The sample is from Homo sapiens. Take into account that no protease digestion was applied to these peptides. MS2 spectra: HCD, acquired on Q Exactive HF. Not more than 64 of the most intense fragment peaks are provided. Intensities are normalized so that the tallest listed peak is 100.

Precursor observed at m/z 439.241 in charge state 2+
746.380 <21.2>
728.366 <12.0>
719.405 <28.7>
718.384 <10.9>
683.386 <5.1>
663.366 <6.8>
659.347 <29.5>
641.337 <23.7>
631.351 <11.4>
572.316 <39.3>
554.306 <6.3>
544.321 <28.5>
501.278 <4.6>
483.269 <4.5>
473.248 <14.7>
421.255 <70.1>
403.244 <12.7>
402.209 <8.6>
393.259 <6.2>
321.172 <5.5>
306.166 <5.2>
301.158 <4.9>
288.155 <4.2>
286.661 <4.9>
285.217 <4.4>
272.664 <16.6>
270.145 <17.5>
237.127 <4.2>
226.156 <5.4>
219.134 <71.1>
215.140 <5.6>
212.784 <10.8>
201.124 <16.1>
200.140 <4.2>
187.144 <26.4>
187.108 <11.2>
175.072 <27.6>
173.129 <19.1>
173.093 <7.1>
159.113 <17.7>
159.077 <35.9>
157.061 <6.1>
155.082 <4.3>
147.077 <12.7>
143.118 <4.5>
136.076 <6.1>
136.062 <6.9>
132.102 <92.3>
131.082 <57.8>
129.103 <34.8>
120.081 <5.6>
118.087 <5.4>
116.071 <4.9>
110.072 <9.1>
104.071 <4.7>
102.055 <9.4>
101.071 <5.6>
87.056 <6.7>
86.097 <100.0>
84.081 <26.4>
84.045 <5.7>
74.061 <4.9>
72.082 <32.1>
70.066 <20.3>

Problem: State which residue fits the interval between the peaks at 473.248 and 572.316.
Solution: The spacing comes out at 99.068. That corresponds to valine (V), residue mass 99.068.

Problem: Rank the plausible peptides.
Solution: SASRAVSSL
ID confidence: very high, 99%

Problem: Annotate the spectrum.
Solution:
mz,ion
72.082,imm V
86.097,imm L/I
131.082,a2+
132.102,y1+
147.077,int. SS-CO
157.061,int. SS-H2O
159.077,b2+
159.113,int. VS-CO
175.072,int. SS
187.108,int. VS
201.124,y2-H2O+
219.134,y2+
237.127,b5++
286.661,b6++
288.155,y3-H2O+
306.166,y3+
321.172,b7-H2O++
402.209,b4+
473.248,b5+
544.321,a6+
554.306,b6-H2O+
572.316,b6+
631.351,a7+
641.337,b7-H2O+
659.347,b7+
718.384,a8+
719.405,y7+
728.366,b8-H2O+
746.380,b8+

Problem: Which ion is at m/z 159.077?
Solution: Peak m/z 159.077 -> b2+: the first 2 residues (SA), charge 1+.

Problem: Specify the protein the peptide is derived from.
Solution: Serine/threonine-protein kinase DCLK1 (DCLK1, O15075), residues 158 to 166.